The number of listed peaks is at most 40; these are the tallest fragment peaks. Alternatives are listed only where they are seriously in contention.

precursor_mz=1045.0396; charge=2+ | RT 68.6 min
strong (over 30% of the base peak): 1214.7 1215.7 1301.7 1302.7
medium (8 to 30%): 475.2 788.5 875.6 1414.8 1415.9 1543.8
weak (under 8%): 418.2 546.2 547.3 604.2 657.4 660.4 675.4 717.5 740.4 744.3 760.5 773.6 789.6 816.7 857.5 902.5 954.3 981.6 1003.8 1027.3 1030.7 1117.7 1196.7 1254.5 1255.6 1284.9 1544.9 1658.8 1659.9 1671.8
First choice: APVYDELSPSQELLETGIK
ID confidence: very high
Alternative assignments: none
PTMs: none | Elemental formula: C93H149N21O33 | Theoretical neutral mass: 2088.0627 Da | Mass error: +0.9 ppm | Precursor neutral mass: 2088.065 Da
Labelled peaks:
| m/z | ion |
|---|---|
| 1214.7 | y11 |
| 1301.7 | y12 |
| 1215.7 | y11 13C |
| 1302.7 | y12 13C |
| 1414.8 | y13 |
| 875.6 | b8 |
| 788.5 | b7 |
| 1415.9 | y13 13C |
| 1543.8 | y14 |
| 857.5 | b8-18 |
| 547.3 | y5 |
| 1659.9 | y15 13C |
| 1658.8 | y15 |
| 675.4 | b6 |
| 1544.9 | y14 13C |
| 660.4 | y6 |
| 760.5 | a7 |
| 546.2 | b5 |
| 902.5 | y8 |
| 1117.7 | y10 |
| 773.6 | y7 |
| 418.2 | y4 |
| 1196.7 | y11-18 |
| 954.3 | b9-18 |
| 657.4 | b6-18 |
| 789.6 | b7 13C |
| 1671.8 | b15 |

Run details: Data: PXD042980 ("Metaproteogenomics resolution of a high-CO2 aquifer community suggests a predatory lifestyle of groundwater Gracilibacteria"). Metaproteogenomics of a high-CO2 cold-water geyser groundwater community enriched in Gracilibacteria, sampled over a 12-day time series. Groundwater was sequentially filtered onto 0.2-µm and 0.1-µm filters; metaproteomes were measured for a time series of 0.2-µm filters, pooled size fractions and a bulk 0.1-µm filter to infer Gracilibacteria lifestyle from expressed proteins. Recorded for this sample: organism: groundwater microbial community; material: filtered groundwater biomass; setting: high-CO2 cold-water geyser groundwater; extract: SDS protein extract, in-gel tryptic digest. The sample was digested using trypsin. Tandem mass spectra were obtained on LTQ Orbitrap Elite by means of CID fragmentation. Fragment tolerance: 0.5 m/z.